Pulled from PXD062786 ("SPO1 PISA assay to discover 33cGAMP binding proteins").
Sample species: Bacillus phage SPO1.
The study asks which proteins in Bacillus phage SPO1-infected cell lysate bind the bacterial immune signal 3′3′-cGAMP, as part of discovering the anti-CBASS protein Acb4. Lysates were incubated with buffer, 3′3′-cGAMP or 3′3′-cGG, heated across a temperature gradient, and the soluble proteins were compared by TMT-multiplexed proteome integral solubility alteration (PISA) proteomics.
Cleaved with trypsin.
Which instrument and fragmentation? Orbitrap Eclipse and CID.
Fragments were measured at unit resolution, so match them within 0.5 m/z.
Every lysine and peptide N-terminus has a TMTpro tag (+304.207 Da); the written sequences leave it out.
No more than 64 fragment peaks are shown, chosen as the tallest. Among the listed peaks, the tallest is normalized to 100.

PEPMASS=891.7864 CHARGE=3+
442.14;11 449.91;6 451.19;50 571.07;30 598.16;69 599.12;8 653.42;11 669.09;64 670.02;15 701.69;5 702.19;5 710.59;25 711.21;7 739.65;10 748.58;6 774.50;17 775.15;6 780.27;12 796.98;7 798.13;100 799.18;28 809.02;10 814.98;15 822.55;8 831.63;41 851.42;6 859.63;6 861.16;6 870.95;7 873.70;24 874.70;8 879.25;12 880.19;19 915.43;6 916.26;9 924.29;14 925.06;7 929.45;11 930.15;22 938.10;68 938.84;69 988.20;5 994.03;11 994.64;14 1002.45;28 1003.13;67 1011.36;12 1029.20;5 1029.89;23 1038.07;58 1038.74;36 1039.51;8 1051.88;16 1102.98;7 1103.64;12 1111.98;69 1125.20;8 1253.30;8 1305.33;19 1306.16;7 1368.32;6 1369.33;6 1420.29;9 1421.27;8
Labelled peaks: 451.19 is y1 +K; 598.16 is y2 +F; 669.09 is y3 +A; 798.13 is y4 +E; 1011.36 is y6 +NV; 1125.20 is y7 +N; 1253.30 is y8 +Q; 1368.32 is y9 +D; 748.58 is y10^2 +Q; 1051.88 is y15^2; 442.14 is b1 +H; 571.07 is b2 +E; 814.98 is b4 +PF; 916.26 is b5 +T; 1305.33 is b8 +NFQ; 653.42 is b8^2; 1420.29 is b9 +D; 710.59 is b9^2; 774.50 is b10^2 +Q; 831.63 is b11^2 +N; 938.84 is b13^2 +NV; 1038.07 is b15^2 +EA; 1111.98 is b16^2 +F; 780.27 is y4-H2O; 739.65 is y10-H2O^2; 701.69 is b9-H2O^2; 1029.20 is b15-H2O^2; 879.25 is y12^2 or y5-H2O; 1003.13 is y14^2 or b14^2; 599.12 is y2 isotope; 670.02 is y3 isotope; 799.18 is y4 isotope; 1306.16 is b8 isotope; 1421.27 is b9 isotope
Proposed sequence: HEPFTNFQDQNNVEAFK - 99%
Molecular formula: C108[13C]14H179N27[15N]4O36; Theoretical neutral mass: 2672.3480 Da; Explained intensity: 69%; Observed mass: 2672.337 Da; Order not shown by the fragments: P3-F4, N6-F7, N12-V13